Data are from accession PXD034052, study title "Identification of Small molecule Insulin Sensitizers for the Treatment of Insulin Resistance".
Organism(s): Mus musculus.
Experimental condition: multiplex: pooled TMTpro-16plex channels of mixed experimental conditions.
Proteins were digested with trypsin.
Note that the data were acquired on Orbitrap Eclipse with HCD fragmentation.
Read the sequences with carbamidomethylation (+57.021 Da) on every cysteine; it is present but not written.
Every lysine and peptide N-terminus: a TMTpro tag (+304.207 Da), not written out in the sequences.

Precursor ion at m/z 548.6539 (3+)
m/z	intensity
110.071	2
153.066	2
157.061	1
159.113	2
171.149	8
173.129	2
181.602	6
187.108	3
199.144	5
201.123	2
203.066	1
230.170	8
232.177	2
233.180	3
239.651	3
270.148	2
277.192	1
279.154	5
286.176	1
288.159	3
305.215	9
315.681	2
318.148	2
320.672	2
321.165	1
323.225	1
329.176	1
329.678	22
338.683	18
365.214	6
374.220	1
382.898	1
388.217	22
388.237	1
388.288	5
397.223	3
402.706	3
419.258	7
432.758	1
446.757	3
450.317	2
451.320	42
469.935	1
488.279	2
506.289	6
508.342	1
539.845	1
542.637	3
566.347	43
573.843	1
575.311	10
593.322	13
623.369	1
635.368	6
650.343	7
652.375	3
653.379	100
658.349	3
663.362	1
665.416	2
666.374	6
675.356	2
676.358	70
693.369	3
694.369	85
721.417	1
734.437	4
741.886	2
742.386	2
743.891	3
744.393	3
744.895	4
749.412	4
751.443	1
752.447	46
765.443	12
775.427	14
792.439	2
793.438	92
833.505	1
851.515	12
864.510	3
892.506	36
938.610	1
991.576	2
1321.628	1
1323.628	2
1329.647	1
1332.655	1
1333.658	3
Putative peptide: NSSTVVVSDK (near certain, 99%)
Modified residues: only the fixed ones | Monoisotopic mass: 1642.9387 Da | Bonds covered: 9 of 9 | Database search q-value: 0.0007 | From protein: Serine/threonine-protein phosphatase 1 regulatory subunit 10 (Ppp1r10, Q80W00) | Residues the ladder does not order: none
Peak assignments: y1 451.320, y2 566.347, y3 653.379, y4 752.447, y5 851.515, b1 419.258, b2 506.289, b3 593.322, b4 694.369, b5 793.438, b6 892.506, b7 991.576, y3-18 635.368, y4-18 734.437, y5-18 833.505, b2-18 488.279, b3-18 575.311, b4-18 676.358, b5-18 775.427, a4 666.374, a5 765.443, a6 864.510, internal VS-28 159.113, internal VV-28 171.149, internal TV-28 173.129, internal VS 187.108, internal VV 199.144, internal TV 201.123, internal SD 203.066, internal VVS 286.176, tag ion 305.215